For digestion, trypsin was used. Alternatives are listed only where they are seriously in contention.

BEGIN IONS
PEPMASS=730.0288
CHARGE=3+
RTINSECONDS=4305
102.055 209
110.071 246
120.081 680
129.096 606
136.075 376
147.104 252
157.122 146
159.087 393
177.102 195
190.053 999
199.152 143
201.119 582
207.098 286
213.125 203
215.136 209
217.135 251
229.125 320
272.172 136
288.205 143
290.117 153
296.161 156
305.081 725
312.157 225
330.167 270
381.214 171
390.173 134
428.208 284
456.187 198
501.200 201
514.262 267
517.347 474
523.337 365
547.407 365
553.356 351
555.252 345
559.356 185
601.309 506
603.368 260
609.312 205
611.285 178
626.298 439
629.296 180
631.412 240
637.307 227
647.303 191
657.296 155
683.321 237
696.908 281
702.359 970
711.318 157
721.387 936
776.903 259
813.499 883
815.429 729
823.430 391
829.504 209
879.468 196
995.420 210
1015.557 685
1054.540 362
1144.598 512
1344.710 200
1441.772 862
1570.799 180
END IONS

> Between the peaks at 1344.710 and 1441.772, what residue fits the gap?
Observed difference: 97.062. Matching residue: proline (P). Residue mass: 97.053.

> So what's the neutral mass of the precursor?
2187.065 Da = 3 × (m/z − 1.00728).

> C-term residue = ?
R (arginine).

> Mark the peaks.
601.309 is y5; 702.359 is y6 +T; 815.429 is y7 +I; 1015.557 is y9 +SL; 1144.598 is y10 +E; 1344.710 is y12 +SL; 1441.772 is y13 +P; 721.387 is y13++; 1570.799 is y14 +E; 190.053 is b1 +(ac)-M(ox); 305.081 is b2 +D; 776.903 is y14-H2O++; 501.200 is b4-H2O; 683.321 is b6-CH4SO; 390.173 is a3; 312.157 is DLT-H2O internal; 330.167 is DLT internal; 102.055 is immonium E; 110.071 is immonium H

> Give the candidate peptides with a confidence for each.
1) (ac)-M(ox)DLTVEPSLESLITSTTHR (99%)